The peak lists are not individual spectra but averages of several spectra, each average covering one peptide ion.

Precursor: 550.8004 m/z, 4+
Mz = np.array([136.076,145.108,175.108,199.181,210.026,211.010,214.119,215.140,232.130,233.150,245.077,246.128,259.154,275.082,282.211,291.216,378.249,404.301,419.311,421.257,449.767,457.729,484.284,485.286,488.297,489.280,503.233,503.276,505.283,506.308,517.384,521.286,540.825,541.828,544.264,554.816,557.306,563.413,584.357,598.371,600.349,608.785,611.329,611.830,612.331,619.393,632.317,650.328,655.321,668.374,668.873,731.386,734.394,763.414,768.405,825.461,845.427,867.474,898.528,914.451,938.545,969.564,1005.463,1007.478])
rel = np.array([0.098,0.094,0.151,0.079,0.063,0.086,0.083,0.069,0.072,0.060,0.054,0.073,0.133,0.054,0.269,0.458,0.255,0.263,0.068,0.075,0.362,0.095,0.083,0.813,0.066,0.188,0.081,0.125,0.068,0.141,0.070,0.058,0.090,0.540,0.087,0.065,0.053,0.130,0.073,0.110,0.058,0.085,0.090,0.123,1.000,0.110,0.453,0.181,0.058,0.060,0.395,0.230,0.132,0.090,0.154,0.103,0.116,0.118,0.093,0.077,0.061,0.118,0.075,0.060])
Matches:
1) [+144.1021]-NPFEVNC[+57.0215]LIAGYDK[+144.1021]K[+144.1021] (prob. 0.99)
Mods: an iTRAQ 4-plex tag on the N-terminus, carbamidomethylation on C7, an iTRAQ 4-plex tag on K14 and an iTRAQ 4-plex tag on K15 | Elemental formula: C91[13C]9H158N23[15N]3O27S | Calculated mass: 2199.1723 Da | Explained intensity: 45% | Order taken from the database: P2-F3, Y12-D13
Identified fragments: [(485.286, "y6^2"), (541.828, "y7^2"), (291.216, "y1"), (632.317, "b4"), (449.767, "y5^2"), (282.211, "y2^2"), (731.386, "b5"), (259.154, "b1"), (563.413, "y2"), (503.276, "b3"), (969.564, "y6"), (845.427, "b6"), (598.371, "y8^2"), (136.076, "Y immonium"), (145.108, "intact tag"), (898.528, "y5"), (214.119, "internal-VN"), (421.257, "y4^2"), (1005.463, "b7"), (275.082, "internal-NC[+57.0215]")]

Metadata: Sample source (organism): Plasmodium falciparum. Peptide fragmentation: HCD.